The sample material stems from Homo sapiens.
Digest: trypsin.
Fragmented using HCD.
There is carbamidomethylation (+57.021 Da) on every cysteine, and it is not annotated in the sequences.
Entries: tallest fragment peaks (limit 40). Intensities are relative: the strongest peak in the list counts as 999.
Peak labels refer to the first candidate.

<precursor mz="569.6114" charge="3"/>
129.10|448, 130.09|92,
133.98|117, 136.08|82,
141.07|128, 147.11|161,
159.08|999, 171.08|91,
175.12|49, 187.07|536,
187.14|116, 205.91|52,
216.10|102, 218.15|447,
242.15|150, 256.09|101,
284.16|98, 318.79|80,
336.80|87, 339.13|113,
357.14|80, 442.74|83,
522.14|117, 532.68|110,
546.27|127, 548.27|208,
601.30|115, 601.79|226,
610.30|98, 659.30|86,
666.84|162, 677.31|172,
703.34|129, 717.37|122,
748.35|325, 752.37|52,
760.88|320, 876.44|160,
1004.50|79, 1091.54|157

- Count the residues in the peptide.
  17 residues long.

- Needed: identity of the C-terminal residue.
  It is lysine (K).

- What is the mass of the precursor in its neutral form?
  It comes to 1705.812 Da, via (m/z − 1.00728) × 3.

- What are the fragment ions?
  - 147.11: y1
- 218.15: y2
- 548.27: y6
- 677.31: y7
- 748.35: y8
- 876.44: y9
- 1004.50: y10
- 1091.54: y11
- 546.27: y11++
- 610.30: y12++
- 666.84: y13++
- 717.37: y14++
- 760.88: y15++
- 187.07: b2
- 129.10: y1-H2O
- 130.09: y1-NH3
- 659.30: y7-H2O
- 601.30: y12-H2O++
- 601.79: y12-NH3++
- 752.37: y15-NH3++
- 256.09: b3-H2O
- 357.14: b4-H2O
- 159.08: a2
- 216.10: int(QS)
- 242.15: int(LQ)

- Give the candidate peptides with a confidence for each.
  DASTLQSQKAEGTGDAK
Assignment confidence: 99%